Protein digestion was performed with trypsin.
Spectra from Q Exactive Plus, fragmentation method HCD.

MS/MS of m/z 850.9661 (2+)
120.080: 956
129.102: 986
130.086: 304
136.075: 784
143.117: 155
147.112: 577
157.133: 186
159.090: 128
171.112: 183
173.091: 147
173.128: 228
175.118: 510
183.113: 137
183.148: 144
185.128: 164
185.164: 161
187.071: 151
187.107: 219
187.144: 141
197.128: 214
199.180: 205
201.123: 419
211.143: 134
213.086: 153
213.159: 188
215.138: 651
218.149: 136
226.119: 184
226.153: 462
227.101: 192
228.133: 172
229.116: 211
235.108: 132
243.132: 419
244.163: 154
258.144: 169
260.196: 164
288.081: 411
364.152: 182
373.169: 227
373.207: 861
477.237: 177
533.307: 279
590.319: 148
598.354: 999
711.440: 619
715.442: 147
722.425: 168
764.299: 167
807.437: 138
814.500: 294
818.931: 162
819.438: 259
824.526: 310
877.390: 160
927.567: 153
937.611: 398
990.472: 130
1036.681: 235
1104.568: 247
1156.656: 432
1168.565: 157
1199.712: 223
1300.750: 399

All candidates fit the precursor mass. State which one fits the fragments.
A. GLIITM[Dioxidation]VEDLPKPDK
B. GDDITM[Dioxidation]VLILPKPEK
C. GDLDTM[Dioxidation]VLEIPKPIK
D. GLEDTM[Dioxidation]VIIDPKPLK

GDDITM[Dioxidation]VLILPKPEK, labeled B. How many b and y ions match? 2 for A, 13 for B, 9 for C and 3 for D.

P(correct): 90%
Peak identities: y(5)+ (598.354), y(1)-H2O+ (129.102), y(3)+ (373.207), y(6)+ (711.440), y(1)+ (147.112), b(3)+ (288.081), y(11)+ (1300.750), y(8)+ (937.611), y(7)+ (824.526), y(1)-NH3+ (130.086), y(9)+ (1036.681), y(10)+ (1199.712), internal TM[Dioxidation]V (364.152), internal ITM[Dioxidation]V (477.237), y(2)-H2O+ (258.144), b(7)+ (764.299), b(8)+ (877.390), b(9)+ (990.472)